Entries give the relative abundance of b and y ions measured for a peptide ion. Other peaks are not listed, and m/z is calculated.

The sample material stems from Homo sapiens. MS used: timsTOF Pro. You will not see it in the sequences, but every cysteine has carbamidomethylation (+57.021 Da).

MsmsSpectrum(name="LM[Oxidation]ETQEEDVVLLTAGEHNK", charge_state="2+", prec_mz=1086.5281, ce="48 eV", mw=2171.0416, mz_array=[261.1267,390.1693,398.2146,491.2170,527.2573,584.2787,619.2756,655.3158,748.3182,756.3635,869.4476,877.3608,982.5316,992.3877,1081.6000,1091.4562,1190.5245,1295.6954,1303.6086,1424.7380], intensity_array=[444,749,958,354,166,368,187,999,69,763,354,243,76,194,146,160,298,180,69,381], annotation=["b2","b3","y3","b4","y4","y5","b5","y6","b6","y7","y8","b7","y9","b8","y10","b9","b10","y12","b11","y13"])

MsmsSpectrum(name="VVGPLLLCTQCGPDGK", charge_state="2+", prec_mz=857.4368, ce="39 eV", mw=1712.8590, mz_array=[416.2140,466.3024,473.2354,579.3865,633.2661,692.4705,761.3246,852.5012,862.3724,953.5488,1022.4030,1135.4871,1241.6381,1248.5712,1515.7294], intensity_array=[562,781,781,425,999,609,551,815,287,666,655,539,344,138,344], annotation=["y4","b5","y5","b6","y6","b7","y7","b8","y8","b9","y9","y10","b11","y11","y14"])

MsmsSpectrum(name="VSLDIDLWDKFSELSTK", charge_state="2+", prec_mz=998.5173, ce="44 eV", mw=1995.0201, mz_array=[248.1605,335.1925,415.2187,448.2766,577.3192,643.3297,664.3512,756.4138,811.4196,939.5146,942.4931,1054.5415,1240.6208,1332.6835], intensity_array=[480,182,726,311,298,584,584,324,143,636,973,999,454,285], annotation=["y2","y3","b4","y4","y5","b6","y6","b7","y7","y8","b8","y9","y10","b11"])

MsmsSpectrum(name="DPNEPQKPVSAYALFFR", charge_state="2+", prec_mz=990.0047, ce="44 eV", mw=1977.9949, mz_array=[327.1299,456.1725,469.2558,553.2253,582.3398,653.3770,681.2839,809.3788,816.4403,974.5094,1092.5320,1170.6306,1510.7537,1523.8369], intensity_array=[565,999,197,385,491,393,614,377,475,197,540,369,172,188], annotation=["b3","b4","y3","b5","y4","y5","b6","b7","y6","y8","b10","y10","b14","y13"])

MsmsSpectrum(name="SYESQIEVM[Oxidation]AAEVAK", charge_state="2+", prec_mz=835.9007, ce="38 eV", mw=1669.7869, mz_array=[251.1026,317.2183,380.1452,446.2609,467.1772,517.2980,588.3351,595.2358,708.3199,735.3705,834.4390,837.3625,936.4309,963.4816,1076.5657,1083.4663,1154.5034,1204.6241,1291.6562,1420.6989], intensity_array=[739,645,395,437,370,775,572,937,338,999,343,234,151,401,520,245,156,52,224,120], annotation=["b2","y3","b3","y4","b4","y5","y6","b5","b6","y7","y8","b7","b8","y9","y10","b9","b10","y11","y12","y13"])

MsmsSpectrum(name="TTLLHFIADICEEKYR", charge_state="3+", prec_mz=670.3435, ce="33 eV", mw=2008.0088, mz_array=[316.1867,442.7002,449.2633,466.2773,499.2422,506.7767,556.7557,563.3188,566.3297,592.2742,595.3198,648.8163,713.3981,722.3505,724.3624,790.8799,826.4822,847.4219,884.3931,997.4772,1012.5462,1112.5040,1183.5413,1296.6252], intensity_array=[571,781,839,479,571,999,814,344,411,537,319,764,176,395,92,504,462,470,537,428,260,361,101,420], annotation=["b3","y6^2+","b8^2+","y3","y7^2+","b9^2+","y8^2+","b10^2+","b5","y9^2+","y4","y10^2+","b6","y11^2+","y5","y12^2+","b7","y13^2+","y6","y7","b9","y8","y9","y10"])

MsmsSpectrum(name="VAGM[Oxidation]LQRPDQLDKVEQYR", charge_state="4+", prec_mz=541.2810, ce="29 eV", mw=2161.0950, mz_array=[338.1823,411.7271,466.2408,469.2405,525.7825,589.8118,595.2834,613.3215,616.3123,647.3253,670.8350,694.3519,695.8517,734.8824,773.9023,784.4167,822.4468,837.9315,894.4736,937.4738,967.9913,1050.5579,1178.6165], intensity_array=[285,551,999,339,448,248,666,285,242,369,400,836,442,515,266,151,381,369,448,327,164,79,333], annotation=["y2","y6^2+","y3","y7^2+","y8^2+","y9^2+","y4","b11^2+","b6","y10^2+","b12^2+","y5","y11^2+","b13^2+","y12^2+","b14^2+","y6","y13^2+","y14^2+","y7","y15^2+","y8","y9"])

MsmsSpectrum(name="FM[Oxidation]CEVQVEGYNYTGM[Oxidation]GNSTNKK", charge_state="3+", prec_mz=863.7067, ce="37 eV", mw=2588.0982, mz_array=[295.1111,448.2187,455.1418,476.7295,490.2984,527.2533,577.3304,584.1843,608.7850,665.8065,683.2527,691.3734,747.3381,748.3948,775.8488,811.3113,840.3701,889.9044,895.4302,910.3798,952.4517,953.9336,1003.4678,1039.4224,1053.4994,1067.9891,1096.4438,1148.0044,1216.5626,1259.5071,1373.5500,1493.6689,1550.6904], intensity_array=[677,385,787,559,102,181,197,456,456,94,779,260,543,322,260,999,779,574,165,370,472,614,897,448,417,378,362,795,165,464,393,299,165], annotation=["b2","y8^2+","b3","y9^2+","y4","y10^2+","y5","b4","y11^2+","y12^2+","b5","y6","y13^2+","y7","y14^2+","b6","y15^2+","y16^2+","y8","b7","y9","y17^2+","y18^2+","b8","y10","y19^2+","b9","y20^2+","y11","b10","b11","y13","y14"])

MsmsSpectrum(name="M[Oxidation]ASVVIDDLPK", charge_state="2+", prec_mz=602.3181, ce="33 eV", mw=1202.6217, mz_array=[219.0798,244.1656,306.1118,357.2496,405.1802,472.2766,587.3035,617.3327,700.3876,799.4560,847.3866,898.5244,985.5565,1056.5935], intensity_array=[714,809,352,609,590,504,561,247,561,999,228,247,380,561], annotation=["b2","y2","b3","y3","b4","y4","y5","b6","y6","y7","b8","y8","y9","y10"])

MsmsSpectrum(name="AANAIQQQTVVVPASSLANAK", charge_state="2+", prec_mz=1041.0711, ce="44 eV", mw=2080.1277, mz_array=[218.1499,257.1244,328.1616,332.1928,403.2299,441.2456,516.3140,569.3042,603.3461,690.3781,697.3628,761.4152,825.4213,858.4680,926.4690,957.5364,1025.5375,1056.6047,1124.6058,1155.6732,1223.6743,1256.7208,1384.7794,1512.8380], intensity_array=[90,364,680,187,374,390,203,467,235,300,290,174,197,999,90,470,90,213,213,477,467,129,190,35], annotation=["y2","b3","b4","y3","y4","b5","y5","b6","y6","y7","b7","y8","b8","y9","b9","y10","b10","y11","b11","y12","b12","y13","y14","y15"])

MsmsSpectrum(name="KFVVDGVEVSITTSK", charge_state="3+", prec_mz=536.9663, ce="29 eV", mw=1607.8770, mz_array=[436.2402,549.3243,636.3563,646.3559,735.4247,864.4673,874.4669], intensity_array=[833,999,479,239,239,114,250], annotation=["y4","y5","y6","b6","y7","y8","b8"])

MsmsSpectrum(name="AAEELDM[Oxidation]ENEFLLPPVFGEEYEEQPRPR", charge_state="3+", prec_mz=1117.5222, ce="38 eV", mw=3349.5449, mz_array=[401.1667,514.2507,525.3256,602.2913,629.2777,653.3842,666.8126,695.3233,768.8575,776.3131,866.9181,905.3557,915.4445,971.9865,1019.3986,1028.5286,1102.0627,1148.4412,1166.5841,1223.6055,1288.1268,1295.5096,1361.6445,1408.5936,1419.1580,1475.7001,1521.6777], intensity_array=[185,608,291,106,597,285,391,349,460,333,58,127,999,338,53,513,491,148,386,312,227,53,174,58,53,312,307], annotation=["b4","b5","y4","y9^2+","b6","y5","y10^2+","y11^2+","y12^2+","b7","y14^2+","b8","y15^2+","y16^2+","b9","y17^2+","y18^2+","b10","y19^2+","y20^2+","y21^2+","b11","y22^2+","b12","y23^2+","y24^2+","b13"])

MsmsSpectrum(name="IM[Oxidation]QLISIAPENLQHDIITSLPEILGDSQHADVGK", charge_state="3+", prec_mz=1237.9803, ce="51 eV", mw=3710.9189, mz_array=[261.1267,303.2027,389.1853,489.2668,502.2694,615.3535,702.3855,733.3677,754.3842,815.4695,841.4163,860.4404,886.5067,956.4432,973.5244,1013.4647,1024.0482,1067.5643,1124.1063,1126.5487,1239.6328,1293.6960,1300.6694,1368.6754,1413.7170,1449.2356,1465.7281,1505.7776,1549.2937,1605.8357,1612.3370], intensity_array=[598,616,607,579,859,448,280,420,598,252,215,439,420,103,532,308,448,999,373,430,495,187,654,812,616,252,541,560,644,588,430], annotation=["b2","y3","b3","y5","b4","b5","b6","y14^2+","y7","b7","y8","b15^2+","b8","y9","b17^2+","y10","b18^2+","b19^2+","b20^2+","y11","y12","b23^2+","y24^2+","y13","y26^2+","y27^2+","y14","y28^2+","y29^2+","y30^2+","b29^2+"])

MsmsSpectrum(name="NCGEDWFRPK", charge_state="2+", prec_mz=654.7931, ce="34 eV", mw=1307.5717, mz_array=[244.1656,275.0808,332.1023,400.2667,461.1449,547.3351,733.4144,762.2512,848.4413,977.4839,1034.5054], intensity_array=[570,363,178,910,385,155,370,370,474,607,999], annotation=["y2","b2","b3","y3","b4","y4","y5","b6","y6","y7","y8"])